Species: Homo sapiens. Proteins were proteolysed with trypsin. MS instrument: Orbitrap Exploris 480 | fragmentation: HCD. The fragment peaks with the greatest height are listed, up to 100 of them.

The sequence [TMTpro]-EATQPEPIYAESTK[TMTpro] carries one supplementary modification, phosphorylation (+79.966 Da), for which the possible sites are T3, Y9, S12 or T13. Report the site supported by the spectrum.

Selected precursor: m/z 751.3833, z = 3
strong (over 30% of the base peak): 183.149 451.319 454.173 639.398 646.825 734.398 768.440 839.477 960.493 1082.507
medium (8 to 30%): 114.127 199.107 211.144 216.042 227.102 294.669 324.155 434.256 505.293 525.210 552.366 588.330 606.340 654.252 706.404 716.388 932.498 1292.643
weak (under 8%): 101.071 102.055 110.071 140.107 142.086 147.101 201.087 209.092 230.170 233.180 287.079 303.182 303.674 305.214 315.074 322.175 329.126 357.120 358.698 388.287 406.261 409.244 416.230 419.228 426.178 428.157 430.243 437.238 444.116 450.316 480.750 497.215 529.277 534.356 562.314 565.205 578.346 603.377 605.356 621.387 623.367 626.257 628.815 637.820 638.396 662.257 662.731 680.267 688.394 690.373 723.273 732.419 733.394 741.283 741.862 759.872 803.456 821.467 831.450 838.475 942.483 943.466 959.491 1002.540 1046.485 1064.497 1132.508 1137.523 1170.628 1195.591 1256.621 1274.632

The site turns out to be Y9: [TMTpro]-EATQPEPIY[Phospho]AESTK[TMTpro]. The ion evidence from y3 at 639.398, y4 at 768.440 and y5 at 839.477 matches a modified Y9 and not a modification on S12. What is seen for y3 at 639.398, y4 at 768.440 and y5 at 839.477 fits Y9 and does not fit T13. The signal assigned to y8++ at 646.825, b4 at 734.398 and b6 at 960.493 is compatible with Y9 and not with T3.

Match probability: 99%
Peak labels:
451.319  y1
552.366  y2
639.398  y3
768.440  y4
839.477  y5
1082.507  y6
1195.591  y7
1292.643  y8
646.825  y8++
759.872  y10++
434.256  b1
505.293  b2
606.340  b3
734.398  b4
831.450  b5
960.493  b6
1170.628  b8
534.356  y2-H2O
621.387  y3-H2O
821.467  y5-H2O
1064.497  y6-H2O
1274.632  y8-H2O
637.820  y8-H2O++
588.330  b3-H2O
716.388  b4-H2O
942.483  b6-H2O
943.466  b6-NH3
406.261  a1
578.346  a3
706.404  a4
803.456  a5
932.498  a6
183.149  internal PI-CO
199.107  internal PE-CO
201.087  internal AE
209.092  internal PE-H2O
211.144  internal PI
227.102  internal PE
287.079  internal Y[Phospho]A-CO
315.074  internal Y[Phospho]A
324.155  internal PEP
329.126  internal IY[Phospho]-CO
357.120  internal IY[Phospho]
428.157  internal IY[Phospho]A
437.238  internal PEPI
444.116  internal Y[Phospho]AE
454.173  internal PIY[Phospho]
525.210  internal PIY[Phospho]A
654.252  internal PIY[Phospho]AE
680.267  internal PEPIY[Phospho]
741.283  internal PIY[Phospho]AES
101.071  imm(Q)
102.055  imm(E)
216.042  imm(Y(ph))
305.214  intact tag